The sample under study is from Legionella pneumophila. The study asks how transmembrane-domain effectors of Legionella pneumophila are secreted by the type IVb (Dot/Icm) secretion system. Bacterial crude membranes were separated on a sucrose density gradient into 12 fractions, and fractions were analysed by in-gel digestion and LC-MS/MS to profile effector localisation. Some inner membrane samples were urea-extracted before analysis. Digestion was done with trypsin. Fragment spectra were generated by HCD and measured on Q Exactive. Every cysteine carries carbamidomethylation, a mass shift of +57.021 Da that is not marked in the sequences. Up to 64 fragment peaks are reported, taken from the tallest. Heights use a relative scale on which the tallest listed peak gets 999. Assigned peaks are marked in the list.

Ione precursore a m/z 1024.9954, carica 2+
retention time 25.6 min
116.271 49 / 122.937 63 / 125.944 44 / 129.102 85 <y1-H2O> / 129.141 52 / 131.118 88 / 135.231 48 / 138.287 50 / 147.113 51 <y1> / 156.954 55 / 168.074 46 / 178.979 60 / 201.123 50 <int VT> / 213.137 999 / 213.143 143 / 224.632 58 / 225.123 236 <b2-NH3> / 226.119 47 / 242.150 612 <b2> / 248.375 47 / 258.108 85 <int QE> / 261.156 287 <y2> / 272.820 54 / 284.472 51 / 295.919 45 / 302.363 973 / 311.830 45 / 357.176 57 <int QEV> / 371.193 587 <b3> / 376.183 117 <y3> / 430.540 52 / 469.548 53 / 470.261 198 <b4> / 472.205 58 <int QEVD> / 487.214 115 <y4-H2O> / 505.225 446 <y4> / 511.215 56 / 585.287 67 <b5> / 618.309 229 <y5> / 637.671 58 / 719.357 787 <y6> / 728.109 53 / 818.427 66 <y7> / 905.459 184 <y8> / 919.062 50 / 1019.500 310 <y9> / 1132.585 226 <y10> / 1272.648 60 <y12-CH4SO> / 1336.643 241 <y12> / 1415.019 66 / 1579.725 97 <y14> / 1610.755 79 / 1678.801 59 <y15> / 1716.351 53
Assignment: LQEVDQGM(ox)INSVTIEDNK, 0.99
Chemical formula: C84H141N23O34S
Calculated mass: 2047.9732 Da
Error: +1.5 ppm
Explained intensity: 60%
Bond coverage: 15 of 17
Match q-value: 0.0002
Source protein: ATP-dependent zinc metalloprotease FtsH (ftsH, A0AAN5T7W4)
Organism: Legionella pneumophila
Neutral mass: 2047.976 Da
Termini: one end was not made by the enzyme